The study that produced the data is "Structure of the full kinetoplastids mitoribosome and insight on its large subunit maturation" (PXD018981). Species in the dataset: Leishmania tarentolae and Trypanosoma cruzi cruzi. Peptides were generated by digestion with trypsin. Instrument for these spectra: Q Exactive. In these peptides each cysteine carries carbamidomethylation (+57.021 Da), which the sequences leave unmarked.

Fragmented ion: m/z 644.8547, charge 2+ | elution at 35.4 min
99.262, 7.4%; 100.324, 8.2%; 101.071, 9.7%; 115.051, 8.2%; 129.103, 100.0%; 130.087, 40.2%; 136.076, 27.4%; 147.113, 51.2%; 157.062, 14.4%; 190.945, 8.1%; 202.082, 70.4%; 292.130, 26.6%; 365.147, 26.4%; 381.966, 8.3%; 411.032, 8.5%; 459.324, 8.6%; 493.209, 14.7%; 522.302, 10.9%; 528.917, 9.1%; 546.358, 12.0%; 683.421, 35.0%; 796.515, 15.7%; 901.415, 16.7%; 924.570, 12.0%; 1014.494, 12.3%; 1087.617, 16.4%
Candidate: SNYQLHSALKK
Confidence in the match: 99%
Elemental formula: C57H93N17O17 | Calculated monoisotopic mass: 1287.6935 Da | Mass error: +1.0 ppm | Matched intensity: 86% | Cleavages seen: 9 of 10 | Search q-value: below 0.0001 | Protein match: Phosphatidylethanolamine-binding protein (LtaPh_3218800, A0A640KQW7) | Observed mass: 1287.695 Da
Matched peaks:
99.262, 7.4% "?"; 100.324, 8.2% "?"; 101.071, 9.7% "immonium Q"; 115.051, 8.2% "?"; 129.103, 100.0% "y1-H2O"; 130.087, 40.2% "y1-NH3"; 136.076, 27.4% "immonium Y"; 147.113, 51.2% "y1"; 157.062, 14.4% "?"; 190.945, 8.1% "?"; 202.082, 70.4% "b2"; 292.130, 26.6% "int YQ"; 365.147, 26.4% "b3"; 381.966, 8.3% "?"; 411.032, 8.5% "?"; 459.324, 8.6% "y4"; 493.209, 14.7% "b4"; 522.302, 10.9% "?"; 528.917, 9.1% "?"; 546.358, 12.0% "y5"; 683.421, 35.0% "y6"; 796.515, 15.7% "y7"; 901.415, 16.7% "b8"; 924.570, 12.0% "y8"; 1014.494, 12.3% "b9"; 1087.617, 16.4% "y9"